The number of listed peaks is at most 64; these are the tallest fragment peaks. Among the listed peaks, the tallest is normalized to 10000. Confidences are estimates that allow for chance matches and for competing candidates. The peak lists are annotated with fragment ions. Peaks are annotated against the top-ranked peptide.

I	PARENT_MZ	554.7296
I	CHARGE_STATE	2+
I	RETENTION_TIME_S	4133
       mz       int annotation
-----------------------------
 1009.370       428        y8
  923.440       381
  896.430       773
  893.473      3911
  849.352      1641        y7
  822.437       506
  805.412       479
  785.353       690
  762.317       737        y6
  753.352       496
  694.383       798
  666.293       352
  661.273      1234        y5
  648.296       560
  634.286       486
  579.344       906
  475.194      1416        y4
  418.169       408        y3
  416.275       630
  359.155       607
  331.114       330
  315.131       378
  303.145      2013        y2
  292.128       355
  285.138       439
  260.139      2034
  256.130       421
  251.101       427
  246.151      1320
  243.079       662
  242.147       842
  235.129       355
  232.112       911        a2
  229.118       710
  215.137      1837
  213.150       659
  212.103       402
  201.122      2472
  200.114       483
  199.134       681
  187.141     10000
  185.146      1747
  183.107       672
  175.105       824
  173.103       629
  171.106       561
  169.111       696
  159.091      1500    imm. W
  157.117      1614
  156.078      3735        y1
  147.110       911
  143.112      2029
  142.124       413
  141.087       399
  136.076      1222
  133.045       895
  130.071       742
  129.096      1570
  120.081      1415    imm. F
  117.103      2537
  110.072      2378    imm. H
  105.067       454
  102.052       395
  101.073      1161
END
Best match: VC[Carbamidomethyl]STWGDFH
Estimated confidence: 99%
Not ruled out: none
Mods: carbamidomethylation on C2 | Elemental formula: C49H65N13O15S | Mass error: +0.2 ppm | Share of listed intensity explained: 24% | Bonds covered: 8 of 8 | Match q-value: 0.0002 | Source protein: Mucin-5B (MUC5B, Q9HC84) | Position in protein: 76-84 | Protein's organism: Homo sapiens | Measured neutral mass: 1107.445 Da | Specificity: one end was not made by the enzyme | Stretches of unproven order: none

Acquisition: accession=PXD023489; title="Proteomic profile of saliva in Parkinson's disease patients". Species of origin: Homo sapiens. Sample details: material: saliva. The peptides result from digestion with trypsin. The peptides were measured on Q Exactive.